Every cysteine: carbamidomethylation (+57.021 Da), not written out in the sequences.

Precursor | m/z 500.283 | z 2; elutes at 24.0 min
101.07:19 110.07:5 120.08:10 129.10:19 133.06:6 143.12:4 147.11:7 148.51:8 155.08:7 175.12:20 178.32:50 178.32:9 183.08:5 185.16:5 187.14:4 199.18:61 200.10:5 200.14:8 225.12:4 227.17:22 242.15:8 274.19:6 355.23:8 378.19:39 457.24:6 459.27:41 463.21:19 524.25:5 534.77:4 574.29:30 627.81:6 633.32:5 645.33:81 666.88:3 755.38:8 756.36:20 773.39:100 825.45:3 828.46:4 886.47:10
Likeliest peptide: LLQADGQVR
Est. probability: 99%
Competing matches: nothing close
Mods: none
Explained intensity: 70%
Cleavages seen: 7 of 8
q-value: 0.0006
Matched peaks:
m/z 773.39: y_7+
m/z 645.33: y_6+
m/z 199.18: a_2+
m/z 459.27: y_4+
m/z 378.19: y_7-H2O++
m/z 574.29: y_5+
m/z 227.17: b_2+
m/z 756.36: y_7-NH3+
m/z 175.12: y_1+
m/z 101.07: Q immonium
m/z 886.47: y_8+
m/z 242.15: LQ internal
m/z 755.38: y_7-H2O+
m/z 355.23: b_3+
m/z 274.19: y_2+
m/z 200.10: QA internal

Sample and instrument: Sample conditions: organism: Homo sapiens; method: Orbitrap Fusion Lumos, trypsin digest, EThcD. Cleaved with trypsin. Fragmentation mode: HCD.